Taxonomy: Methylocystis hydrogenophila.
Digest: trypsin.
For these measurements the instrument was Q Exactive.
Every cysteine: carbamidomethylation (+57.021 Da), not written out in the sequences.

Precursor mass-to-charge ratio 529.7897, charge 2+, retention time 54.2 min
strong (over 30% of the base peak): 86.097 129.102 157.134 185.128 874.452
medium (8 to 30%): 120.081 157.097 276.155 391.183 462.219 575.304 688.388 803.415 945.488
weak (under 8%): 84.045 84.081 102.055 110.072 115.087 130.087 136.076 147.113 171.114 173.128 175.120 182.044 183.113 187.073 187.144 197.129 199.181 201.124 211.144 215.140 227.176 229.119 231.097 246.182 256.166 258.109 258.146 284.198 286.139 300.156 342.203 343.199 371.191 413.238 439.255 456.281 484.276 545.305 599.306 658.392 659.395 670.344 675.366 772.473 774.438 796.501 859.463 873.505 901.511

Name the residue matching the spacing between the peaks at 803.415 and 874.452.
They sit 71.037 apart, and that matches alanine (A) (residue mass 71.037).

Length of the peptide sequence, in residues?
Peptide length = 10 residues.

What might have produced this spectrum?
* LAADLLADEK (0.99)

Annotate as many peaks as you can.
* 147.113 = y1
* 276.155 = y2
* 391.183 = y3
* 462.219 = y4
* 575.304 = y5
* 688.388 = y6
* 803.415 = y7
* 874.452 = y8
* 945.488 = y9
* 185.128 = b2
* 256.166 = b3
* 371.191 = b4
* 484.276 = b5
* 129.102 = y1-H2O
* 130.087 = y1-NH3
* 258.146 = y2-H2O
* 157.134 = a2
* 343.199 = a4
* 456.281 = a5
* 187.073 = int. AD
* 199.181 = int. LL-CO
* 201.124 = int. DL-CO
* 227.176 = int. LL
* 229.119 = int. DL
* 258.109 = int. AAD
* 300.156 = int. ADL
* 342.203 = int. DLL
* 413.238 = int. ADLL
* 84.045 = imm(E-H2O)
* 84.081 = imm(K-NH3)
* 86.097 = imm(L/I)
* 102.055 = imm(E)

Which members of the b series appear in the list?
b2, b3, b4 and b5.